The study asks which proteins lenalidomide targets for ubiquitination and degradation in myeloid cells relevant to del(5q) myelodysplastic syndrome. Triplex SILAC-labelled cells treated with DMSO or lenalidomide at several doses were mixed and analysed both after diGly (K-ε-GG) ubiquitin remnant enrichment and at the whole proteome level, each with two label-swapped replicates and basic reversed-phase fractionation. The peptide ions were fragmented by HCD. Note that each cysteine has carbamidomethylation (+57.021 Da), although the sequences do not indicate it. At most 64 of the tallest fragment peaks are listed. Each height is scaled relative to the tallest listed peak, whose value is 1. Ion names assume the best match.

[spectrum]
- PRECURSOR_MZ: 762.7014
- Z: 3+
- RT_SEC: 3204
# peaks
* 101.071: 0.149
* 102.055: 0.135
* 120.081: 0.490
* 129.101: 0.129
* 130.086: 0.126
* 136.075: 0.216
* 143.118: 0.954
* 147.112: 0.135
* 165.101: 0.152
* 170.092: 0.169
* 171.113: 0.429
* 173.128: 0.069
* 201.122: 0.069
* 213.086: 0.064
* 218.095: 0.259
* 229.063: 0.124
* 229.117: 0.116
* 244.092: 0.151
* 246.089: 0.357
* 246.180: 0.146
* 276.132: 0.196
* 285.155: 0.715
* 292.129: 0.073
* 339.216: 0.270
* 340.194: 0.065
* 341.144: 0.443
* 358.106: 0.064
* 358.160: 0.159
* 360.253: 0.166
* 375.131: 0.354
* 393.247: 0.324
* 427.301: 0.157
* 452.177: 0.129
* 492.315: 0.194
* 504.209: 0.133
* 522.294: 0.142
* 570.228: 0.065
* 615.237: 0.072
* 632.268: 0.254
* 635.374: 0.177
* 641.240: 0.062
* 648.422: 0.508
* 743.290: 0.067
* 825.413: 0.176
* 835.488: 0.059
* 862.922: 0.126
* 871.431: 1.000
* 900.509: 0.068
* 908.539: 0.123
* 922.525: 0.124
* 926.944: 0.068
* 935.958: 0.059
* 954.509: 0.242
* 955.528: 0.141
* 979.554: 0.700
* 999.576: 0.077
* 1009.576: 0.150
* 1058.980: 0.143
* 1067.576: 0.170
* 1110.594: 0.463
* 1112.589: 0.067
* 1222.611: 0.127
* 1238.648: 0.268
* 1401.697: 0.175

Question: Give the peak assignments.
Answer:
- y7, 835.488
- y8, 922.525
- y9, 979.554
- y10, 1110.594
- y11, 1238.648
- y12, 1401.697
- y15^2, 871.431
- y16^2, 935.958
- b2, 171.113
- b3, 285.155
- y15-NH3^2, 862.922
- y16-H2O^2, 926.944
- a2, 143.118
- int PD, 213.086
- int NM-CO, 218.095
- int DQ, 244.092
- int NM, 246.089
- int QY, 292.129
- int PDQ, 341.144
- int NME, 375.131
- int PDQY, 504.209
- int PDQYQ, 632.268
- imm Q, 101.071
- imm E, 102.055
- imm F, 120.081
- imm Y, 136.075

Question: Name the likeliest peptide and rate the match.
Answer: AVNMEPDQYQMGSTKVFVKN [99%]

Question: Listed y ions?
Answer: y7, y8, y9, y10, y11, y12, y15 and y16.

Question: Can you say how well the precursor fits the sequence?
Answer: Using the theoretical m/z of 762.7013, one obtains an error of +0.1 ppm.

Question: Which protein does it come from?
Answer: Unconventional myosin-If (MYO1F, O00160), residues 659 to 678.

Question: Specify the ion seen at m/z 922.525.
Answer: The peak at m/z 922.525 belongs to y8, i.e. the last 8 residues (STKVFVKN), charge 1+.